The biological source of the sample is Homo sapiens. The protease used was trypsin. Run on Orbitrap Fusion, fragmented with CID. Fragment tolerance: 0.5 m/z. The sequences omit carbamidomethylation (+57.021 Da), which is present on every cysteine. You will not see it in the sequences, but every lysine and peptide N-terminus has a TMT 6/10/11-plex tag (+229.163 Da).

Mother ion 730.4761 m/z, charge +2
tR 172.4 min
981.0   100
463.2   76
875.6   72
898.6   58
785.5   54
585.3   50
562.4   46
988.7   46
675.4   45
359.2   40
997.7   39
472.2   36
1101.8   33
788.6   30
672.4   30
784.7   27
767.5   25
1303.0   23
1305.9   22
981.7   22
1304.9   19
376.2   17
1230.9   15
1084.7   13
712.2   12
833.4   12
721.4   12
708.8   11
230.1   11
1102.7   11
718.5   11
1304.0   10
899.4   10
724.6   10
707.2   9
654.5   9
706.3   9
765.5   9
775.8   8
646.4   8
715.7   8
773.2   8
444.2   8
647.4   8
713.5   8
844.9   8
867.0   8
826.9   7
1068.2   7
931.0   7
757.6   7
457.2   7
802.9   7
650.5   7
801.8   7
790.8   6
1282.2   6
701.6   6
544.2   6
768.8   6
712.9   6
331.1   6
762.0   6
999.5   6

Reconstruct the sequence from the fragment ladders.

The precursor ion (m/z 730.4761, charge 2+) has a neutral mass of 1458.938 Da.

y series, C-terminal residue first, counted from water plus a proton (19.018):
y1 376.2: +357.2 = K(+229.16)
y2 463.2: +87.0 = S
y3 562.4: +99.2 = V
y4 675.4: +113.0 = L/I
y5 788.6: +113.2 = L/I
y6 875.6: +87.0 = S
y7 988.7: +113.1 = L/I
y8 1101.8: +113.1 = L/I
The last y ion falls 358.1 short of MH+, which corresponds to E with the terminal +229.16

We read the b series from the N-terminus, starting from a proton (1.007):
b1 359.2: +358.2 = E with the terminal +229.16
b2 472.2: +113.0 = L/I
b3 585.3: +113.1 = L/I
b4 672.4: +87.1 = S
b5 785.5: +113.1 = L/I
b6 898.6: +113.1 = L/I
b7 997.7: +99.1 = V
Last b -> MH+ - H2O (whole peptide): 444.2 = maybe K(+229.16) + S; order not shown

The sequence assigned to this spectrum is EIISLLVSK, and its computed mass is 1458.943 Da. The steps do not tell L from I, so the letters chosen there are not shown by the ladders.

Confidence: confident, 99%
Marked peaks:
a1 331.1
b1 359.2
y1 376.2
a2 444.2
y2 463.2
b2 472.2
y3 562.4
b3 585.3
b4-H2O 654.5
b4 672.4
y4 675.4
prec-H2O++ 721.4
b5-H2O 767.5
b5 785.5
y5 788.6
y6 875.6
b6 898.6
b6 13C 899.4
y7 988.7
b7 997.7
b8 or y8-NH3 1084.7
y8 1101.8
y8 13C 1102.7